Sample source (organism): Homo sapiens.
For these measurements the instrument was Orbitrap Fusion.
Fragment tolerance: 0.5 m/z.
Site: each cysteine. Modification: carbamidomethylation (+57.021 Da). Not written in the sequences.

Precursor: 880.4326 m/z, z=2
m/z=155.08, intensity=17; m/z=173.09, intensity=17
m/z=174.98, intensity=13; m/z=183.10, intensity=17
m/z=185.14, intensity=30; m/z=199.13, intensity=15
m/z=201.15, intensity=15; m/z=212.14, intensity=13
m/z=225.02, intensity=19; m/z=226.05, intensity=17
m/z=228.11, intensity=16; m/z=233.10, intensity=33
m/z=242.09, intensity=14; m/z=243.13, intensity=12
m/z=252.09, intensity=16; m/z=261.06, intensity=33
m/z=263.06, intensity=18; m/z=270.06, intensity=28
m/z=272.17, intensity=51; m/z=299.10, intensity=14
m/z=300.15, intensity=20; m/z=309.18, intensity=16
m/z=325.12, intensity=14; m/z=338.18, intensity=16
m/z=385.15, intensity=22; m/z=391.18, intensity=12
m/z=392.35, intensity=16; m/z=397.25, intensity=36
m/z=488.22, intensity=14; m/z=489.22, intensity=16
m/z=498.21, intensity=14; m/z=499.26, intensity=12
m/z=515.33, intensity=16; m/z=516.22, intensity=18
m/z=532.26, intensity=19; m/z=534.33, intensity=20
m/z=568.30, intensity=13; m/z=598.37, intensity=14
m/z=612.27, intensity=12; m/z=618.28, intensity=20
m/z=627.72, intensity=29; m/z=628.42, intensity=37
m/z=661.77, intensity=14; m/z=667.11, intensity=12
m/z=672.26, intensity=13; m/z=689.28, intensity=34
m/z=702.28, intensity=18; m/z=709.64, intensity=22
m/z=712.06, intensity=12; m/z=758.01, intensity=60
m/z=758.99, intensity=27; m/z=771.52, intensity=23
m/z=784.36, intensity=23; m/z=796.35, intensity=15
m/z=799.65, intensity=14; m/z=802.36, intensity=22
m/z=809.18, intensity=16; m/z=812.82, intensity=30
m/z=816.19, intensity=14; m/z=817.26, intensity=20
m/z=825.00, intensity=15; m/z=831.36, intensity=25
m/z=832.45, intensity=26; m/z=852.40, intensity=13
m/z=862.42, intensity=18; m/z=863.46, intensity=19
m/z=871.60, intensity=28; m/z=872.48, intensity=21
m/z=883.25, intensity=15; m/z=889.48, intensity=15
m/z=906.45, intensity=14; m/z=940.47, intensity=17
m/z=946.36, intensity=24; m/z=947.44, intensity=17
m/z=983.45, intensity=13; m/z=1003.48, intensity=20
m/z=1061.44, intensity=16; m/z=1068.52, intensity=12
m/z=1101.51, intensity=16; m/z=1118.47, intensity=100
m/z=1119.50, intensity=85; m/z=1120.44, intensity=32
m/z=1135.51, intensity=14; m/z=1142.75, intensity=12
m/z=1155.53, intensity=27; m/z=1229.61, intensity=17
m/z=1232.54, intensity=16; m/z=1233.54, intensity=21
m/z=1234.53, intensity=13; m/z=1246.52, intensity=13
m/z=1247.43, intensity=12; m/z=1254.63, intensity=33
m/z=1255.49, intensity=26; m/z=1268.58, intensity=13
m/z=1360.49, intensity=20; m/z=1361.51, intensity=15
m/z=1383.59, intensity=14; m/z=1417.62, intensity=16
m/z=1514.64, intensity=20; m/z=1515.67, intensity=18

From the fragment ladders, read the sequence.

The precursor is at m/z 880.4326, its charge is 2+, and its neutral mass is 1758.851 Da.

With water plus a proton (19.018) as the starting point, the y ladder from the C-terminus reads:
y(n) 185.14: +166.12 = an unassigned stretch
y(n) 272.17: +87.03 = S
y(n) 385.15: +112.98 = L/I
y(n) 532.26: +147.11 = F
y(n) 702.28: +170.02 = possibly A + V, or G + L/I
y(n) 831.36: +129.08 = E
y(n) 946.36: +115.00 = D
y(n) 1061.44: +115.08 = D
y(n) 1118.47: +57.03 = G
y(n) 1254.63: +136.16 = an unassigned stretch
y(n) 1417.62: +162.99 = Y
y(n) 1514.64: +97.02 = P
MH+ minus the last y ion: 245.22 = possibly M + N

That gives [245.22 Da]PY[136.16 Da]GDDE[170.02 Da]FLS[166.12 Da]; these steps do not settle the rest. L stands for leucine or isoleucine, which have the same mass.

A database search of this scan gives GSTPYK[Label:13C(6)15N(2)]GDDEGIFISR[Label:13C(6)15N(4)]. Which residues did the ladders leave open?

- GST: calculated 245.101, observed 245.22
- K[Label:13C(6)15N(2)]: calculated 136.109, observed 136.16
- GI: calculated 170.106, observed 170.02
- R[Label:13C(6)15N(4)]: calculated 166.109, observed 166.12
Peptide mass: 1758.854 Da (calculated).

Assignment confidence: 99%
Ion assignments: 185.14 is y1, 228.11 is b3-H2O, 272.17 is y2, 325.12 is b4-H2O, 385.15 is y3, 488.22 is b5-H2O, 532.26 is y4, 702.28 is y6, 758.01 is y13++, 796.35 is b8-H2O, 831.36 is y7, 871.60 is prec-H2O++, 946.36 is y8, 947.44 is y8 isotope, 1061.44 is y9, 1101.51 is y10-NH3, 1118.47 is y10, 1119.50 is y10 isotope, 1254.63 is y11, 1255.49 is y11 isotope, 1417.62 is y12, 1514.64 is y13, 1515.67 is y13 isotope